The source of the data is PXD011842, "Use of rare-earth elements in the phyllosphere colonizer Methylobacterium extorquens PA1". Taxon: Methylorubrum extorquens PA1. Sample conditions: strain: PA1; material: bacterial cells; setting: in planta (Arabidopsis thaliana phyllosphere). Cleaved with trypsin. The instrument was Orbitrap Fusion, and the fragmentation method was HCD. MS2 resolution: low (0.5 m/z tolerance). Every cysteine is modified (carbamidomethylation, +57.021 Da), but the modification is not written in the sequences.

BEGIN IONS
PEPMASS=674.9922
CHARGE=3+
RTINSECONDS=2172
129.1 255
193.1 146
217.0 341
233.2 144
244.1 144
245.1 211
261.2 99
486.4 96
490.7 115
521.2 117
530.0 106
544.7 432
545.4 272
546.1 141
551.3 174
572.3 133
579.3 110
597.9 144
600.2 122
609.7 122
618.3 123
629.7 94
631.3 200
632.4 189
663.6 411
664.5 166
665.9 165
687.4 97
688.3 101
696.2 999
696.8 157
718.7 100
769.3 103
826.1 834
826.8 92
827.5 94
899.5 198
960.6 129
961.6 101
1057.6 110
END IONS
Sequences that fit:
#1 GAPFPYPVHHTMAAEQGGR: fairly high, 90%
PTMs: none; Calculated mass: 2021.9530 Da; Mass error: +0.9 ppm; Matched intensity: 40%; Cleavages seen: 9 of 18
Fragment assignments:
129.1 b2
546.1 y5
551.3 y15 3+
579.3 b16 3+
597.9 y11 2+
600.2 y16 3+ or y6-NH3
688.3 y7
696.2 y13 2+
826.1 y15 2+
899.5 y16 2+
1057.6 y10